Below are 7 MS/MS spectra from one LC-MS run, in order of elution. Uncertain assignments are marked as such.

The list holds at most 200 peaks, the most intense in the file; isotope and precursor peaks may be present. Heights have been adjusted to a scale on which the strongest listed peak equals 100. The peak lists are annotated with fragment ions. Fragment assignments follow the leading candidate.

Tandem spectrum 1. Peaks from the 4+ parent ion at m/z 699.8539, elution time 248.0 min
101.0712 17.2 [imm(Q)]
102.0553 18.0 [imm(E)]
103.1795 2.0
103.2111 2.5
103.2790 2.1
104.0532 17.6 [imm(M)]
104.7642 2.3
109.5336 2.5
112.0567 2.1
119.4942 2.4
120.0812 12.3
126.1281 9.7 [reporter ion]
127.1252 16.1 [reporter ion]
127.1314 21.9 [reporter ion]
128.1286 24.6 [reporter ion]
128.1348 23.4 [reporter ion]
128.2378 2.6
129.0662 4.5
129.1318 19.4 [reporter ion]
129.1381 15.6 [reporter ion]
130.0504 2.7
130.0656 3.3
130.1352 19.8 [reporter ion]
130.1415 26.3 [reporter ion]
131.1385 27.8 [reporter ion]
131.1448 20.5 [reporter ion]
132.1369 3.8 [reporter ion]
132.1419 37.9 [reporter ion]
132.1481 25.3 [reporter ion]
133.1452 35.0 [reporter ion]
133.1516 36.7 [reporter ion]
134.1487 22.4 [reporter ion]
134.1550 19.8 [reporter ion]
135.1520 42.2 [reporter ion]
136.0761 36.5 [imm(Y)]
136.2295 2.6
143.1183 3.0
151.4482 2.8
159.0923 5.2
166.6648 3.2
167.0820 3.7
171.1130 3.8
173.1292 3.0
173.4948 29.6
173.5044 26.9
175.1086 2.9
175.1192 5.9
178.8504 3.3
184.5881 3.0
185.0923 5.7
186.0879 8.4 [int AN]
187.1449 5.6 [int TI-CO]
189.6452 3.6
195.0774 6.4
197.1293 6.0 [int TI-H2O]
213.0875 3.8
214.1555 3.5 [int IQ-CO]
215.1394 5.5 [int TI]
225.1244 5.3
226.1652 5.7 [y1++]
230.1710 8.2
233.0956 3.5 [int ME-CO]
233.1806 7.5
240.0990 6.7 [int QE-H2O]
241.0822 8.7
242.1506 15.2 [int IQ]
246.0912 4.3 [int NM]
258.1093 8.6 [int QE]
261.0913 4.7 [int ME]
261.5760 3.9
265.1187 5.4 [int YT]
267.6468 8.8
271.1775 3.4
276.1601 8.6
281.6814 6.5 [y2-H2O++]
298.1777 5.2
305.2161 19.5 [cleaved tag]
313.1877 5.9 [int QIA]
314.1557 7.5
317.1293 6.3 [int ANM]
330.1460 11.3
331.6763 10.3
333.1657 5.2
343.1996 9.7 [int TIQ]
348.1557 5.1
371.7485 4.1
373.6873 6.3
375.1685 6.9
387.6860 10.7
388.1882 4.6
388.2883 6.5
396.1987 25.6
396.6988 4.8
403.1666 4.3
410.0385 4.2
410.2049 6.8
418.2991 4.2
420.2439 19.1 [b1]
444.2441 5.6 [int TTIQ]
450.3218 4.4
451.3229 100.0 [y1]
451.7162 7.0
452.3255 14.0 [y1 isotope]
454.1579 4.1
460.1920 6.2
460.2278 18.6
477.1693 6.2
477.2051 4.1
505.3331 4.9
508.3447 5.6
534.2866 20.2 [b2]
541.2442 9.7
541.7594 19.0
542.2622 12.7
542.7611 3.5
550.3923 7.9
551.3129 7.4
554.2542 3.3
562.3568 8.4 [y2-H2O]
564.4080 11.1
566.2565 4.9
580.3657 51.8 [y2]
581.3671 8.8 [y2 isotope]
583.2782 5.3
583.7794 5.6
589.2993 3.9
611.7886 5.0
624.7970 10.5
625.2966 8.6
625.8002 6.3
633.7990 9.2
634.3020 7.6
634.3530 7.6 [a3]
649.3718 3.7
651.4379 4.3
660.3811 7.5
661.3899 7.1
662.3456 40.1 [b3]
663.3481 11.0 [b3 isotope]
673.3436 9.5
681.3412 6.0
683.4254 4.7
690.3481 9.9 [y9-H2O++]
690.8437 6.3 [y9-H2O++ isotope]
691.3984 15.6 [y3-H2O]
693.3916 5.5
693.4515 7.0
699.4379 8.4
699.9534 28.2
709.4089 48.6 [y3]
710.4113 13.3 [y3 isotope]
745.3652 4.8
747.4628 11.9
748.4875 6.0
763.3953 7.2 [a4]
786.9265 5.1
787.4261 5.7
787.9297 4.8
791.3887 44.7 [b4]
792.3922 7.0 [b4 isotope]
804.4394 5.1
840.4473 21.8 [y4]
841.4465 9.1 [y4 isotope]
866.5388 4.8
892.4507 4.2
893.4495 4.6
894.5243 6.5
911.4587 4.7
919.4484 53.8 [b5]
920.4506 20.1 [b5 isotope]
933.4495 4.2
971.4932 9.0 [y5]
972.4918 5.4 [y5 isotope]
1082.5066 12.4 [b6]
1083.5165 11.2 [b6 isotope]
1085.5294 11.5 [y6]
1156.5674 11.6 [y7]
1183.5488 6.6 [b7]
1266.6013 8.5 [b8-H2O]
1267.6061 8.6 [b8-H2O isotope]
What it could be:
1. (tmtpro)-DNQEQYTTIQIANMMEEK(tmtpro) at M+2 (0.98)
Share of listed intensity explained: 64% | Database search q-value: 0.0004 | Measured neutral mass: 2795.386 Da (M+2 peak) | Stretches of unproven order: T8-I11

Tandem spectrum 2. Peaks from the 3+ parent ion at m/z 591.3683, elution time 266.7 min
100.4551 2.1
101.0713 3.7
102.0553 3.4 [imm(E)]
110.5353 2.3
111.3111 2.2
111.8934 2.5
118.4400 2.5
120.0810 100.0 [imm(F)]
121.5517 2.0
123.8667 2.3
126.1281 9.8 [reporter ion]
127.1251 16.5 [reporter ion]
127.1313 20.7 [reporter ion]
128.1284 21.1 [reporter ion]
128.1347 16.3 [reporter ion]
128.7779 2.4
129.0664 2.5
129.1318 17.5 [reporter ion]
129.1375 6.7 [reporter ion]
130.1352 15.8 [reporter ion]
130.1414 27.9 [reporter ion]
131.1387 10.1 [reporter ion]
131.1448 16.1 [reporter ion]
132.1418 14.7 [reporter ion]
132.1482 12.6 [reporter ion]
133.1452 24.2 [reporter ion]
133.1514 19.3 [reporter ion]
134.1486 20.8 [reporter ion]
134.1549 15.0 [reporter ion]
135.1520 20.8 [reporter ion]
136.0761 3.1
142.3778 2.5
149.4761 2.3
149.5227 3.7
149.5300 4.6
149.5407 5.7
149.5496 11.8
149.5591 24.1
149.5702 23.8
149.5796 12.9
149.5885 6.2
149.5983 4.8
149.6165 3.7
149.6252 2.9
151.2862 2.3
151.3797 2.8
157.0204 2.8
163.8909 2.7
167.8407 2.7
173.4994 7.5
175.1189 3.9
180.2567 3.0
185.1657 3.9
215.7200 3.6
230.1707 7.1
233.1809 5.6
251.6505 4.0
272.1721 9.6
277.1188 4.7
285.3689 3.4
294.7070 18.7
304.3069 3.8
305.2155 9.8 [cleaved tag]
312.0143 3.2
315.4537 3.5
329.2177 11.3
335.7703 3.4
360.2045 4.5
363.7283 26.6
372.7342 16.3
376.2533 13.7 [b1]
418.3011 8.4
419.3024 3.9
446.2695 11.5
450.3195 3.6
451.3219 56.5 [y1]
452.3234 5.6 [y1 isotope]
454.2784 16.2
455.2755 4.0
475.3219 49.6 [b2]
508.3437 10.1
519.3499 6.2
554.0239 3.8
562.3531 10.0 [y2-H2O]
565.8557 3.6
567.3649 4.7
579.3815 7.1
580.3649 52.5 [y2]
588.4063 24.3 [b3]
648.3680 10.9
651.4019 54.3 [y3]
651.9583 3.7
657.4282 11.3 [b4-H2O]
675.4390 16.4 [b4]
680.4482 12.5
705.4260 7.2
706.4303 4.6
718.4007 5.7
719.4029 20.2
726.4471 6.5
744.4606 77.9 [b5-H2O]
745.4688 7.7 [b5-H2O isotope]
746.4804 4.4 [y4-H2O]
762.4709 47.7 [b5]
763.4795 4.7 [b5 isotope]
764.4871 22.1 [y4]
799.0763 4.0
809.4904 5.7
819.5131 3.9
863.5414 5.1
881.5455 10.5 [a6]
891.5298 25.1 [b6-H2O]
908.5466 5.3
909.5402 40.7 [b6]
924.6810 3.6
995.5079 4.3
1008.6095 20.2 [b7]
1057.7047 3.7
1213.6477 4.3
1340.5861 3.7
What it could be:
1. (tmtpro)-AVLSSFVLAEK(tmtpro) (0.99)
Share of listed intensity explained: 66% | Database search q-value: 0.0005 | Measured neutral mass: 1771.083 Da | Stretches of unproven order: none

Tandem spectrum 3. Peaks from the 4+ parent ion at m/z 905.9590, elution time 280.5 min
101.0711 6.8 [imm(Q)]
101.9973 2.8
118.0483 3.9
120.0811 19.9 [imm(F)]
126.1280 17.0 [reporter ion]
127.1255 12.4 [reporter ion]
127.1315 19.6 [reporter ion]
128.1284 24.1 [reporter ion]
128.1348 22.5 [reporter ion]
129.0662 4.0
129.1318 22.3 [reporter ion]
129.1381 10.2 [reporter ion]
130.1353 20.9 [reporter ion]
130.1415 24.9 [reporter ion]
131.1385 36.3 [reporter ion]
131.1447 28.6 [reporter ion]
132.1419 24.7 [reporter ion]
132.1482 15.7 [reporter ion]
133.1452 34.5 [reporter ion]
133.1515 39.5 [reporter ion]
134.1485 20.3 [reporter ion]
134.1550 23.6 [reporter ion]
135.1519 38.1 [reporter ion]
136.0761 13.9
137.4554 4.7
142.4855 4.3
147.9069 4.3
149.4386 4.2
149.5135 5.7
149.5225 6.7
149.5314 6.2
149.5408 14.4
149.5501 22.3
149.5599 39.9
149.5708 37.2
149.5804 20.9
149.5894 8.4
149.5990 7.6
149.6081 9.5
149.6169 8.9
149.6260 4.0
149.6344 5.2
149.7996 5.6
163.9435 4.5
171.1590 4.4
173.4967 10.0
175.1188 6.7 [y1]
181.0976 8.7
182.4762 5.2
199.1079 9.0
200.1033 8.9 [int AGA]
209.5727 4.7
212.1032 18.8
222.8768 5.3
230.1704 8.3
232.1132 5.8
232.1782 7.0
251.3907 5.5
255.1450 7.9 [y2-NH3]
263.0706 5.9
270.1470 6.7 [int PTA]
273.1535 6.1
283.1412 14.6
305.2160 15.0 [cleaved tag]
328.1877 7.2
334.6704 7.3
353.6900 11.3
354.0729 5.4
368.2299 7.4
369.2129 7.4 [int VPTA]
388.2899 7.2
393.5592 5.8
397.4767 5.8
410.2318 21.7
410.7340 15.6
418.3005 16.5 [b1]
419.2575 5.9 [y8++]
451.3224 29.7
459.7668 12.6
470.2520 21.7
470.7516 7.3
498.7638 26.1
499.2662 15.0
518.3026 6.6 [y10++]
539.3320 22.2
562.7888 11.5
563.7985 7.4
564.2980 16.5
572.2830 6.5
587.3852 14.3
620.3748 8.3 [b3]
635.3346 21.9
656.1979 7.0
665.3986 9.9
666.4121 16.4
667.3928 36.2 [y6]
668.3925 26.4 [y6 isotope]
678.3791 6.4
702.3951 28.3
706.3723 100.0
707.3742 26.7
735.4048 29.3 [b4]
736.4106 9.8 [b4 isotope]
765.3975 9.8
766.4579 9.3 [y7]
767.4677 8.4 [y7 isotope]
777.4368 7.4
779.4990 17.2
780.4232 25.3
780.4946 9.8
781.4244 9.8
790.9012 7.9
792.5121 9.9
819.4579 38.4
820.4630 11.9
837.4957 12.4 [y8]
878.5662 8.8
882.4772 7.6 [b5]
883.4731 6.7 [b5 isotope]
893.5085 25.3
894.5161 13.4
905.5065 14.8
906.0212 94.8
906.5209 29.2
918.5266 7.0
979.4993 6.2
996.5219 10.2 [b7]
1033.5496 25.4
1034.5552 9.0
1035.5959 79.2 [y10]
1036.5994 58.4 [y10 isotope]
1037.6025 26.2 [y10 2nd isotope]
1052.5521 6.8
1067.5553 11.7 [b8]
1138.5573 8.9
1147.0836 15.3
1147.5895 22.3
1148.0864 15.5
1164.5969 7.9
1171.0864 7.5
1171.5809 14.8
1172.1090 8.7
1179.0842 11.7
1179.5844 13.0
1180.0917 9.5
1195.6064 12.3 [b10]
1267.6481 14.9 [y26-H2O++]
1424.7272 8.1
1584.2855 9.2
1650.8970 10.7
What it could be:
1. (tmtpro)-LAMDFGGAGAAQQGLTDSC(cam)QSGGVPTAVPNLAPR at M+2 (0.85)
Share of listed intensity explained: 39% | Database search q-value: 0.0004 | Measured neutral mass: 3619.807 Da (M+2 peak) | Stretches of unproven order: A2-M3, G9-A10, A11-V24, P25-T26, P29-P33

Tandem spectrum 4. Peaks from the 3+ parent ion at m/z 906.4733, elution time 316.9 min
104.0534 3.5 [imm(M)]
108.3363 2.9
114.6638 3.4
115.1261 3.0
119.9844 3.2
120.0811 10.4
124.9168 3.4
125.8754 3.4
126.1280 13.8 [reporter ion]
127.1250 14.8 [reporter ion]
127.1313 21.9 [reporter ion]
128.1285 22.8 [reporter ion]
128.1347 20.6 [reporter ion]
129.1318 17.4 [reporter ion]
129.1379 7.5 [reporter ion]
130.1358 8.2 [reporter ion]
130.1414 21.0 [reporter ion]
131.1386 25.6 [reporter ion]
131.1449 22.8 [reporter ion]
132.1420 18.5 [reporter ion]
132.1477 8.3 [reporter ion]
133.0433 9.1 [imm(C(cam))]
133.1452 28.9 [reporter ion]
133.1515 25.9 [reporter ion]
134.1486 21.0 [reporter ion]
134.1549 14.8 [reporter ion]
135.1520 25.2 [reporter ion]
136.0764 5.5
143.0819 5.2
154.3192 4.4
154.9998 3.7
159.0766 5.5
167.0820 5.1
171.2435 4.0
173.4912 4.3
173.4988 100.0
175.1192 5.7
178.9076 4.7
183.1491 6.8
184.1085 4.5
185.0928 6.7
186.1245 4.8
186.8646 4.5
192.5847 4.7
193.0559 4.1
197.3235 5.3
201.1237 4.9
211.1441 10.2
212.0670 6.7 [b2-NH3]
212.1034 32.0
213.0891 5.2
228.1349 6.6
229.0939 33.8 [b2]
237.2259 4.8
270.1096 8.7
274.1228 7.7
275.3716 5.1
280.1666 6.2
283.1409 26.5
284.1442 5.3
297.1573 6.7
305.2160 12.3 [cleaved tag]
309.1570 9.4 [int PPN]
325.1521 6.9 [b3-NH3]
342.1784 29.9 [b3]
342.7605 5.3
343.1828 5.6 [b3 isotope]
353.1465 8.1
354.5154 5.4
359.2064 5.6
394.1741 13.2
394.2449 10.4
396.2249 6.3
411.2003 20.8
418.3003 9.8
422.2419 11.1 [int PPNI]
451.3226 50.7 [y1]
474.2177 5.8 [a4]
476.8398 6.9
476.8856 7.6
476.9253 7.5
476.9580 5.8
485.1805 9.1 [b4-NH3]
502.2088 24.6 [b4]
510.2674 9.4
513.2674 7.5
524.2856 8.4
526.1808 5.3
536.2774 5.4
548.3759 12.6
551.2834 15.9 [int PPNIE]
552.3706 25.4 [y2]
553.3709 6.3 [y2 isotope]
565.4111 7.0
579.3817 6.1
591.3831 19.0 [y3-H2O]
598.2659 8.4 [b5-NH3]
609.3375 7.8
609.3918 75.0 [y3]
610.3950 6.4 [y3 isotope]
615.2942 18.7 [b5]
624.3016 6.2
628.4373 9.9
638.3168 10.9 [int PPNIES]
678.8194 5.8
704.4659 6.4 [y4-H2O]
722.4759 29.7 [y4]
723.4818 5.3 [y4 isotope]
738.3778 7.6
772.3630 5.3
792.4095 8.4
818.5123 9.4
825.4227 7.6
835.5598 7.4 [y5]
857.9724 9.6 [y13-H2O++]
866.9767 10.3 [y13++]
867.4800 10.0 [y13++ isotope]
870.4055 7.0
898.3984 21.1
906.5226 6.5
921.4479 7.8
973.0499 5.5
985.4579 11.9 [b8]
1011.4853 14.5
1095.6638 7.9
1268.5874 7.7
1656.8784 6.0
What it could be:
1. NNLC(cam)LPIC(cam)PPNIESMEILGTK(tmtpro) (0.99)
Share of listed intensity explained: 55% | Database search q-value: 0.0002 | Measured neutral mass: 2716.398 Da | Stretches of unproven order: P6-C8, P9-E16

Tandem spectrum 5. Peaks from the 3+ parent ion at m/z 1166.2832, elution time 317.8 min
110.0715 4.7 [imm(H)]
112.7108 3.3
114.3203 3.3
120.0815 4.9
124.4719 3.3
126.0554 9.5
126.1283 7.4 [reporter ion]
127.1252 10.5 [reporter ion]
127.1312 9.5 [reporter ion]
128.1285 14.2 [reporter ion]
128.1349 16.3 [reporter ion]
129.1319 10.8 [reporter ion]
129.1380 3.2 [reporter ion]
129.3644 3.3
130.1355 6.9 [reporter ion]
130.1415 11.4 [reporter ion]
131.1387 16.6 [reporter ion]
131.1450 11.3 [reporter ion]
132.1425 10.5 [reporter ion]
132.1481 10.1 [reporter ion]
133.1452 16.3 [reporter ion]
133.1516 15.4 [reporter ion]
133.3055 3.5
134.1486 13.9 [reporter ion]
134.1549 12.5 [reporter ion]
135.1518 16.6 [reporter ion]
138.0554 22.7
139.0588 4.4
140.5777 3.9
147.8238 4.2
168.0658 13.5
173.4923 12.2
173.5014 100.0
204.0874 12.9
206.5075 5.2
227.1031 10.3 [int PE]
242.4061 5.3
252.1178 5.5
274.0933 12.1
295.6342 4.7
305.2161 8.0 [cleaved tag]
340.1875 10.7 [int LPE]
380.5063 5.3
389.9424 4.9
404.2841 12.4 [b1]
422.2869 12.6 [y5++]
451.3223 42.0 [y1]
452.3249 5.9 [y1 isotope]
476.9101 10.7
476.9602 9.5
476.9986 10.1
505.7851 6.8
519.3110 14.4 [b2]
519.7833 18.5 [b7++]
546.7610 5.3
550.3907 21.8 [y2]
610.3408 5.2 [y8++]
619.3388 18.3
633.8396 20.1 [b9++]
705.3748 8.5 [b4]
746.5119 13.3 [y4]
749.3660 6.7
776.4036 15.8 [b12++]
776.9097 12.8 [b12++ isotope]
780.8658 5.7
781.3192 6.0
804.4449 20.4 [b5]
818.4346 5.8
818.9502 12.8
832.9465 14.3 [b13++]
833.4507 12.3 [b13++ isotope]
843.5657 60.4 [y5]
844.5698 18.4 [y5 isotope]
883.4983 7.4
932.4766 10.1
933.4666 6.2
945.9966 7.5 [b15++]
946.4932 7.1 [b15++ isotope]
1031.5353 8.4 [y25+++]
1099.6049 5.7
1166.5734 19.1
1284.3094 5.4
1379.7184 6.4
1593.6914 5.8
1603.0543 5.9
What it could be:
1. (tmtpro)-VN(deam)GEVPHLDLDGLPEIIC(cam)C(cam)SEPPVVK(tmtpro) at M+1 (0.90)
Share of listed intensity explained: 59% | Measured neutral mass: 3495.828 Da (M+1 peak) | Stretches of unproven order: G3-E4, P6-H7, L8-D9, L10-G12, P14-E15, I16-C18, C19-E21, P23-V24

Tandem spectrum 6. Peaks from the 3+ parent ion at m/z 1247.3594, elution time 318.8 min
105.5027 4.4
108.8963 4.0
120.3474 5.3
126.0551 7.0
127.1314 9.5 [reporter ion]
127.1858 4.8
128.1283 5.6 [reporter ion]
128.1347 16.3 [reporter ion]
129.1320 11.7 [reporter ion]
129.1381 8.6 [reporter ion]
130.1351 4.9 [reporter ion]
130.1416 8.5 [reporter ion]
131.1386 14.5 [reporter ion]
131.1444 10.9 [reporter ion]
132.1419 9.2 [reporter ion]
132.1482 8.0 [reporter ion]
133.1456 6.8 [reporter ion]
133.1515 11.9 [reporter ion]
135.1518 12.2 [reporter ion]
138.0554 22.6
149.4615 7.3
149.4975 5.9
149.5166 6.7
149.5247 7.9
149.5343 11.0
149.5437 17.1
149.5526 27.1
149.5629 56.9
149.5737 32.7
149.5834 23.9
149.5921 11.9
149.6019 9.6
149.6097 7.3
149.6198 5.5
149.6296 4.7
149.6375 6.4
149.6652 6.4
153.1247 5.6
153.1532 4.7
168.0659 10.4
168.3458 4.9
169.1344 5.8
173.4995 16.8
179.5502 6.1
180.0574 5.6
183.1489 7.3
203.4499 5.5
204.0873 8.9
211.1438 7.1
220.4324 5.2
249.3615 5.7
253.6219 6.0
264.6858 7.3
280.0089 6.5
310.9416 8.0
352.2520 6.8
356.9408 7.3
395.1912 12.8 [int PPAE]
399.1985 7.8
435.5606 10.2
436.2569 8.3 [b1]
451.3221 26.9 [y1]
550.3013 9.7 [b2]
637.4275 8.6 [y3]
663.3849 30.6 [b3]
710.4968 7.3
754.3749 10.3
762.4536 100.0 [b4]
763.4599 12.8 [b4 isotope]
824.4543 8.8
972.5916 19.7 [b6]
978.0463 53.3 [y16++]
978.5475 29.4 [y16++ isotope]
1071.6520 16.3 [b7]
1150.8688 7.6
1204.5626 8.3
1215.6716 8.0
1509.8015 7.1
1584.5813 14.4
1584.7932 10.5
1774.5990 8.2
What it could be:
1. (tmtpro)-MNIVPIVNTNDAVVPPAEPNSDLQGVISVK(tmtpro) at M+1 (0.75)
2. (tmtpro)-MNIVPIVNTN(deam)DAVVPPAEPNSDLQGVISVK(tmtpro) (0.10)
3. (tmtpro)-MNIVPIVN(deam)TNDAVVPPAEPNSDLQGVISVK(tmtpro) (0.05)
The 1 Da shift has two readings: isotope or deamidation.
Measured neutral mass: 3739.056 Da (M+1 peak)

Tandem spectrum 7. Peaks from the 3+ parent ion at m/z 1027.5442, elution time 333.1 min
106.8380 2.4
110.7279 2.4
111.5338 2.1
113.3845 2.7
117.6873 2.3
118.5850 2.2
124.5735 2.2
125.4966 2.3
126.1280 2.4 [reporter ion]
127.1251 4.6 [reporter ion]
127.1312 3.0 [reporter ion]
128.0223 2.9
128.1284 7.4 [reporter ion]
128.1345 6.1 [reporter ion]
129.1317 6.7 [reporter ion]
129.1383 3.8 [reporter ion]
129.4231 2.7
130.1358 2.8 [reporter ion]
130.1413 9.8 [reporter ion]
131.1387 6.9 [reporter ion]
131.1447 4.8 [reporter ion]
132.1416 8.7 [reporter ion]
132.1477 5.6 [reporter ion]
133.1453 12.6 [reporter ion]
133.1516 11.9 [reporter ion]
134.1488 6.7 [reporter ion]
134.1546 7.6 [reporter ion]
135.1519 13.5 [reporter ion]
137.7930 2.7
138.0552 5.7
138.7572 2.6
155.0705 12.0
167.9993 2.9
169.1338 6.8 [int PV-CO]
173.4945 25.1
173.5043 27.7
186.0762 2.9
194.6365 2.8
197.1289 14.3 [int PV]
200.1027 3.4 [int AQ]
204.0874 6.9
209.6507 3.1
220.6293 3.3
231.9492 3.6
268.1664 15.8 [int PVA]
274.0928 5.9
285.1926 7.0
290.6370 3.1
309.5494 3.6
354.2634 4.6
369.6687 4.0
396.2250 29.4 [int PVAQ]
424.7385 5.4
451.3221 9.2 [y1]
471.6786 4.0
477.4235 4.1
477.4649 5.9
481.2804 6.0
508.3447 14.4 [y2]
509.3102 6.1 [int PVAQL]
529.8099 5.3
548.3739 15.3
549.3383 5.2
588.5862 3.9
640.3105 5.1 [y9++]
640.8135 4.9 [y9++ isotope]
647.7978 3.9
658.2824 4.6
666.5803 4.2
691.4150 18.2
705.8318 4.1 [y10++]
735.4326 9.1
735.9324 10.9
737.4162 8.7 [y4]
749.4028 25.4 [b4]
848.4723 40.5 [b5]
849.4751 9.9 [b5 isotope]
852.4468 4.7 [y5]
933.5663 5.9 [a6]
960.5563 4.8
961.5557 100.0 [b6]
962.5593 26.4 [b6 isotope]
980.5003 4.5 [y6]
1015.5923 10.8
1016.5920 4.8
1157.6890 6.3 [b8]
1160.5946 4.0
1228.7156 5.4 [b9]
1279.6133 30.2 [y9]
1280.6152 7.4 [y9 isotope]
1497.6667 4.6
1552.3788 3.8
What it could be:
1. (tmtpro)-ESLDVIPVAQLLSMPSDQDNN(deam)GK(tmtpro) at M+1 (0.80)
2. (tmtpro)-ESLDVIPVAQLLSMPSDQDN(deam)NGK(tmtpro) at M+1 (0.05)
Measured neutral mass: 3079.611 Da (M+1 peak)

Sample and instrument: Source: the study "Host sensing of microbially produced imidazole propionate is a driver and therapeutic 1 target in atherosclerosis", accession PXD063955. Taxon: Mus musculus. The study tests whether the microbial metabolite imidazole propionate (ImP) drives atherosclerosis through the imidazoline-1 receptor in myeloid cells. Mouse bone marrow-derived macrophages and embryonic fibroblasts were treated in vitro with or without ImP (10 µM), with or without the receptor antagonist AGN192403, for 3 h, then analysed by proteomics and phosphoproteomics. Cells lysed in 2% SDS/TCEP buffer with protease and phosphatase inhibitors, boiled, clarified; protein digested and analysed by LC-MS/MS on an Orbitrap Fusion, likely isobaric-labelled multiplexes with peptide fractions. Digest: trypsin. Spectra were recorded on Orbitrap Fusion using HCD fragmentation.